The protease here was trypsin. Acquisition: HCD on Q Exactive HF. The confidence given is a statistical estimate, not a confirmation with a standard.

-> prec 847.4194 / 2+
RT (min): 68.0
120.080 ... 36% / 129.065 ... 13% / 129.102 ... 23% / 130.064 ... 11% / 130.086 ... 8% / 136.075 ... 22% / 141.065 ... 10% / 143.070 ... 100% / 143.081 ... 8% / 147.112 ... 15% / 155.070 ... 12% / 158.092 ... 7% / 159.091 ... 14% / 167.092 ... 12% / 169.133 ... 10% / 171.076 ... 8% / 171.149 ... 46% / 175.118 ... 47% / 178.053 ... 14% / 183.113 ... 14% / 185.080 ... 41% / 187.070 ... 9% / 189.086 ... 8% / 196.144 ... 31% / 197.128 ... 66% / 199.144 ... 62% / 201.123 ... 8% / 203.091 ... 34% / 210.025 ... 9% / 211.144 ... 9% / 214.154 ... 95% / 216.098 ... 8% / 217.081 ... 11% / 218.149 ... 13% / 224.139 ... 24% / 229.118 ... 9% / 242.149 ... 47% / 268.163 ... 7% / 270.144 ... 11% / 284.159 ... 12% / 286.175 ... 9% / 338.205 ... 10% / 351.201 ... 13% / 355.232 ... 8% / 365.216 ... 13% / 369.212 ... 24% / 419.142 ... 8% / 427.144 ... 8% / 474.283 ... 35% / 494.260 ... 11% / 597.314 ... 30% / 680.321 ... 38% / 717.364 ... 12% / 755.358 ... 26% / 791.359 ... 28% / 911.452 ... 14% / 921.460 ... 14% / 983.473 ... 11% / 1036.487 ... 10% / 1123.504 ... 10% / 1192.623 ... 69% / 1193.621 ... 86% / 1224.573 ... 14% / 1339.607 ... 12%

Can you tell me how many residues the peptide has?
It contains 15 residues.

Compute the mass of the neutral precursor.
(m/z − 1.00728) × 2 = 1692.824 Da.

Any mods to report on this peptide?
Negative.

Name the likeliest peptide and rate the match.
1. QLLDTSDIQGEEFAK (prob. 0.99)

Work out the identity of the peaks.
ion	m/z
y1+	147.112
y2+	218.149
y3+	365.216
y4+	494.260
y6+	680.321
y8+	921.460
y9+	1036.487
y11+	1224.573
y12+	1339.607
b2+	242.149
b3+	355.232
y1-H2O+	129.102
y1-NH3+	130.086
y2-NH3+	201.123
y7-NH3+	791.359
b2-H2O+	224.139
b3-NH3+	338.205
b7-H2O+	755.358
a2+	214.154
int DTSD	419.142
imm. F	120.080

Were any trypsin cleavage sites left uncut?
Count: 0.

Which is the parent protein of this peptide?
Receptor-interacting serine/threonine-protein kinase 2 (Ripk2, P58801), residues 488 to 502.

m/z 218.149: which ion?
m/z: 218.149 | Ion: y2+ | Description: the last 2 residues (AK), charge 1+